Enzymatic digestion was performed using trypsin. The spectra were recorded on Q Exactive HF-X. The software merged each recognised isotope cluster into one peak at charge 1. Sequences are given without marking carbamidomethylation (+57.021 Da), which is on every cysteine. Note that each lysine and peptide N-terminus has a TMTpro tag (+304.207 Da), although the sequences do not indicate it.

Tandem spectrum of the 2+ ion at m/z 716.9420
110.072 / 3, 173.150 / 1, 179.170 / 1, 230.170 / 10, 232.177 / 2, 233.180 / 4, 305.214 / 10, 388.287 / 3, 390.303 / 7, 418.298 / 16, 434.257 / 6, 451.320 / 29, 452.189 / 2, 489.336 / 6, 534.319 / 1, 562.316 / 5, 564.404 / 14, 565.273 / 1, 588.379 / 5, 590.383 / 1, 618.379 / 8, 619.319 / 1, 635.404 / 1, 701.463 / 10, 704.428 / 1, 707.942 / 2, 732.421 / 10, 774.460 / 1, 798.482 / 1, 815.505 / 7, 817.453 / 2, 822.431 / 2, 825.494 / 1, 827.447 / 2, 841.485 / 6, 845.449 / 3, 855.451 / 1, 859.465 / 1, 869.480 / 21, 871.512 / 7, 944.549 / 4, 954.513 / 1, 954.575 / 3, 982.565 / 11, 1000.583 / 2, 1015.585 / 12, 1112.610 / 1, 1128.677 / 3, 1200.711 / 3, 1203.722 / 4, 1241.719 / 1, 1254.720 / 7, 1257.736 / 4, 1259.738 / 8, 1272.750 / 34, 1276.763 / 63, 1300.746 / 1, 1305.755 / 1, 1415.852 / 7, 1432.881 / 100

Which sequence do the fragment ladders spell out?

Neutral mass 1431.869 Da (precursor m/z 716.9420, 2+).

For the y series, read from the C-terminus and start from water plus a proton (19.018):
y1 451.320: +432.302 = K(+304.21)
y2 564.404: +113.084 = L/I
y3 701.463: +137.059 = H
y4 815.505: +114.042 = N
y5 944.549: +129.044 = E
y6 1015.585: +71.036 = A
Subtract the last y ion from the whole peptide (MH+): 417.29 = L/I with the terminal +304.21

b series, N-terminal end first, starting from the mass of a proton (1.007):
b1 418.298: +417.291 = L/I with the terminal +304.21
b2 489.336: +71.038 = A
b3 618.379: +129.043 = E
b4 732.421: +114.042 = N
b5 869.480: +137.059 = H
b6 982.565: +113.085 = L/I
From the last b ion up to MH+ less water: 432.30 = K(+304.21)

The matching peptide is IAENHIK; 1431.869 Da is its calculated mass. The ladders do not distinguish L from I.

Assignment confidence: 0.99
Fragment matches:
y1: 451.32
y2: 564.40
y3: 701.46
y4: 815.51
y5: 944.55
y6: 1015.59
b1: 418.30
b2: 489.34
b3: 618.38
b4: 732.42
b5: 869.48
b6: 982.57
y4-NH3: 798.48
a1: 390.30
a3: 590.38
a4: 704.43
a5: 841.49
a6: 954.58
precursor-H2O^2: 707.94
precursor: 1432.88
AENH internal: 452.19
immonium H: 110.07
whole tag: 305.21